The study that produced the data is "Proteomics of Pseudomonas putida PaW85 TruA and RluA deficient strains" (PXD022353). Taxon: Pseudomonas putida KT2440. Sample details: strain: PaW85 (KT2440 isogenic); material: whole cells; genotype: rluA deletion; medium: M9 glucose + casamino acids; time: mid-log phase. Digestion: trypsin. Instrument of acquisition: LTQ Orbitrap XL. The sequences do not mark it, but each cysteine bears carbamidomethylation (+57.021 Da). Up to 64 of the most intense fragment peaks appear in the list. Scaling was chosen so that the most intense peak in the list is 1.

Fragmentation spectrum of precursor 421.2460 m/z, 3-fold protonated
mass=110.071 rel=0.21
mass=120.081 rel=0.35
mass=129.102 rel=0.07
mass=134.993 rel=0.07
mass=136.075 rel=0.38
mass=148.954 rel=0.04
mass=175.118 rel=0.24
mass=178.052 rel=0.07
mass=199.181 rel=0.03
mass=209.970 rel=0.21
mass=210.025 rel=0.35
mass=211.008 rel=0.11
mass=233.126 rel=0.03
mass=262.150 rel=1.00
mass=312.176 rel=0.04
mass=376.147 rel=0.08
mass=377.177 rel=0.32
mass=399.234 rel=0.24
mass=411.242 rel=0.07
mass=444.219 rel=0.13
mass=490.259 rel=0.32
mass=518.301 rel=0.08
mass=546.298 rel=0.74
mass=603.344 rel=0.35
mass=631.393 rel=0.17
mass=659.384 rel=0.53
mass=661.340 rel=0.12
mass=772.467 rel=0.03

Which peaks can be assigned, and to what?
{"175.12": "y1+", "262.15": "y2+", "377.18": "y3+", "490.26": "y4+", "603.34": "y5+", "399.23": "b3+", "546.30": "b4+", "659.38": "b5+", "772.47": "b6+", "631.39": "a5+", "120.08": "imm F"}

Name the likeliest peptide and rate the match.
#1 RLEFILIDSR (confidence 0.99)